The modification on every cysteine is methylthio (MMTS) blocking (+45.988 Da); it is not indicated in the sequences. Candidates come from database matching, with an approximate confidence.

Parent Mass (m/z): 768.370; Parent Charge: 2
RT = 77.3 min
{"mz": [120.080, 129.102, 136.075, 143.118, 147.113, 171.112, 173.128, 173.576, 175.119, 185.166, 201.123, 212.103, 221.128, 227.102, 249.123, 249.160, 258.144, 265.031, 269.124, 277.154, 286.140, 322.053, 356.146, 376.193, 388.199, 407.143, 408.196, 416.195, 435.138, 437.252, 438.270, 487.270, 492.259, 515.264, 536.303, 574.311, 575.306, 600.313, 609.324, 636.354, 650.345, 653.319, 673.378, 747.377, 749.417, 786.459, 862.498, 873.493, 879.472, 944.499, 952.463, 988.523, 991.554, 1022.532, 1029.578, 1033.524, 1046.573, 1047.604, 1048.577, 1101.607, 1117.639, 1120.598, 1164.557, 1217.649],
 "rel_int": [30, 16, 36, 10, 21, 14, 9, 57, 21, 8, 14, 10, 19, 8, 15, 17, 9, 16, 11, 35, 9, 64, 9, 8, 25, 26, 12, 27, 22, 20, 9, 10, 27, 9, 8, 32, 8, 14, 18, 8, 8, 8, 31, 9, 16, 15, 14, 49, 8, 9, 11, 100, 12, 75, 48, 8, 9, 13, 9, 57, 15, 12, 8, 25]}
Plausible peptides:
#1 CDGLIDSLVHYVR	firm
Molecular formula: C66H106N18O20S2; Monoisotopic mass: 1534.7272 Da; Share of listed intensity explained: 39%; Protein: Plakophilin-2 (Pkp2, Q9CQ73); Taxon: Mus musculus; Observed mass: 1534.725 Da; Order not fixed by the main ion series: C1-D2, Y11-V12
Peak assignments:
988.523	y8
322.053	b3
1101.607	y9
873.493	y7
136.075	Y immonium
574.311	y4
673.378	y5
407.143	a4
435.138	b4
175.119	y1
437.252	y3
265.031	b2
786.459	y6
286.140	int(DGL)
636.354	y11^2

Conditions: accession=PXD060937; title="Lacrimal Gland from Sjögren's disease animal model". The sample under study is from Mus musculus. Sample details: material: lacrimal gland; strain: NOR/LtJ (NOD-derived); health: Sjögren's disease model (dry eye); time: 38 weeks of age; extract: urea lysate, S-Trap tryptic digest. Digested with trypsin. The peptide ions were fragmented by HCD; the mass spectrometer was Orbitrap Fusion ETD.